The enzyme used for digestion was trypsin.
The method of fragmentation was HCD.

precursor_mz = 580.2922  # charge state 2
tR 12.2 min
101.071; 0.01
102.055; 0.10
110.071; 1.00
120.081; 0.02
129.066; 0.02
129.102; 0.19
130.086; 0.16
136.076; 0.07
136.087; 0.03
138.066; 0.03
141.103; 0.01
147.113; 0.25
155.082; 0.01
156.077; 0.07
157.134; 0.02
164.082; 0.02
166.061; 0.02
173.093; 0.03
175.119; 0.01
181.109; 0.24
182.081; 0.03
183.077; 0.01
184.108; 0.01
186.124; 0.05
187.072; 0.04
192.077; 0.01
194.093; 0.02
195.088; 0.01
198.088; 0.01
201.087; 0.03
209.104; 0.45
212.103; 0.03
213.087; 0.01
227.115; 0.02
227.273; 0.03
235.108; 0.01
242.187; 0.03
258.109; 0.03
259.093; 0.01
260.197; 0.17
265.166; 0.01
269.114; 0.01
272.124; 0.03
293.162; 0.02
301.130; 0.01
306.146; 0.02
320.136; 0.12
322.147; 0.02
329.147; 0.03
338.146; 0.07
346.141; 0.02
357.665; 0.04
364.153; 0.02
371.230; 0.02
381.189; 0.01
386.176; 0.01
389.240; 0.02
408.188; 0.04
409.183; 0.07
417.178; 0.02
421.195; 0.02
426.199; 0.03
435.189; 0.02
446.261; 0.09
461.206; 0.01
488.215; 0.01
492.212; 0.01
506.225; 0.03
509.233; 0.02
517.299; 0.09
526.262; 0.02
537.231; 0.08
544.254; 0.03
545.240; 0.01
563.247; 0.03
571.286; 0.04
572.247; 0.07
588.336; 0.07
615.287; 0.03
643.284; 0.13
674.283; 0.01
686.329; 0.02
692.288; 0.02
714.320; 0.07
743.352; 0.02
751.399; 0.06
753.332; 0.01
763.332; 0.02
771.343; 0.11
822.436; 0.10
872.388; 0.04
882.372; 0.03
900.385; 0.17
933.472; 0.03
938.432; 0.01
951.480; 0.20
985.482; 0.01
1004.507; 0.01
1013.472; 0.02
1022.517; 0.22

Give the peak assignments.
[(147.11, "y1"), (260.20, "y2"), (389.24, "y3"), (446.26, "y4"), (517.30, "y5"), (588.34, "y6"), (751.40, "y7"), (822.44, "y8"), (951.48, "y9"), (1022.52, "y10"), (209.10, "b2"), (338.15, "b3"), (409.18, "b4"), (572.25, "b5"), (643.28, "b6"), (322.15, "b6 2+"), (714.32, "b7"), (357.67, "b7 2+"), (771.34, "b8"), (386.18, "b8 2+"), (900.39, "b9"), (1013.47, "b10"), (129.10, "y1-H2O"), (130.09, "y1-NH3"), (242.19, "y2-H2O"), (371.23, "y3-H2O"), (933.47, "y9-H2O"), (1004.51, "y10-H2O"), (320.14, "b3-H2O"), (753.33, "b8-H2O"), (882.37, "b9-H2O"), (181.11, "a2"), (381.19, "a4"), (544.25, "a5"), (615.29, "a6"), (686.33, "a7"), (743.35, "a8"), (872.39, "a9"), (985.48, "a10"), (571.29, "prec-H2O 2+"), (101.07, "int. AG-CO"), (129.07, "int. AG"), (173.09, "int. AE-CO"), (183.08, "int. AE-H2O"), (187.07, "int. GE"), (201.09, "int. AE"), (235.11, "int. AY"), (258.11, "int. AGE"), (272.12, "int. AEA"), (306.15, "int. AYA"), (329.15, "int. AAGE"), (346.14, "int. EAY-H2O"), (364.15, "int. EAY"), (435.19, "int. AEAY"), (102.06, "E immonium"), (110.07, "H immonium"), (136.08, "Y immonium")]

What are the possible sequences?
HAEAYAAGELK
Est. probability: 99%

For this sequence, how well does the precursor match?
The calculated m/z equals 580.2907; accordingly, the error equals +2.5 ppm.

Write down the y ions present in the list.
y1, y2, y3, y4, y5, y6, y7, y8, y9 and y10.

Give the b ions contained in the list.
b2, b3, b4, b5, b6, b7, b8, b9 and b10.